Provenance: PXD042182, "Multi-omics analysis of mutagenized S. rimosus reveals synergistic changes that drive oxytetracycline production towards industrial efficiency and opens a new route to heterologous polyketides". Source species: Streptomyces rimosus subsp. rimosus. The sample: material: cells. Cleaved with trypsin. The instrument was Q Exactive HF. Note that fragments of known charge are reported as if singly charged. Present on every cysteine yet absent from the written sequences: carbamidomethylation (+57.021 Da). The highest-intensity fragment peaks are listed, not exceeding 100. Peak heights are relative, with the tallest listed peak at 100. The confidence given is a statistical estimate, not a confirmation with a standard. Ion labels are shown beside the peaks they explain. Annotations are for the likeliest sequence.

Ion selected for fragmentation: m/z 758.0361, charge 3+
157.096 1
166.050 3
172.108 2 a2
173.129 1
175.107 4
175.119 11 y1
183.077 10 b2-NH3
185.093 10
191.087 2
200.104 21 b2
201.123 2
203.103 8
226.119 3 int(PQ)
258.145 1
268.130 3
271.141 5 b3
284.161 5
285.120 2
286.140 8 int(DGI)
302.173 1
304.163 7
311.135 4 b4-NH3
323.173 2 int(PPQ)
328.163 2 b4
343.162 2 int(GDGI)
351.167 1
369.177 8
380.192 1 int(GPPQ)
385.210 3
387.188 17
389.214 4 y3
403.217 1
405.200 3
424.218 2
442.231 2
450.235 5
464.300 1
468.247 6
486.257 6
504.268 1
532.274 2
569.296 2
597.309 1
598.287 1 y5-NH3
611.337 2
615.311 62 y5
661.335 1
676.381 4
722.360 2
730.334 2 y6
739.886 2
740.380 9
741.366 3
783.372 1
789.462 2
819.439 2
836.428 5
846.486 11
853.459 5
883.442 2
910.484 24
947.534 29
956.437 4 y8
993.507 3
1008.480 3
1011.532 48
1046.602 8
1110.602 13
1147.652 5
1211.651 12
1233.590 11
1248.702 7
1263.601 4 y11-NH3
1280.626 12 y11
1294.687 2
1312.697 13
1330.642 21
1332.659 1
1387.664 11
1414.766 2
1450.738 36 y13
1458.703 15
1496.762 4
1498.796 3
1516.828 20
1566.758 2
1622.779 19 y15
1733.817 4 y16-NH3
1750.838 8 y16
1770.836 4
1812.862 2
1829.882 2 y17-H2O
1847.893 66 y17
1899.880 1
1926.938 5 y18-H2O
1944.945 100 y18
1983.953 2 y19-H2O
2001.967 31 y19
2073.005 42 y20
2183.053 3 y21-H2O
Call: AQAGPPQGDGIPARPEDPEVDR, firm
Modified residues: none
Elemental formula: C95H150N30O35
Mass error: -0.7 ppm
Explained intensity: 53%
Backbone bonds with an ion: 13 of 21
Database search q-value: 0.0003
Protein match: tetrahydrofolate synthase (fgs, A0ABY3Z699)
Location: 60-81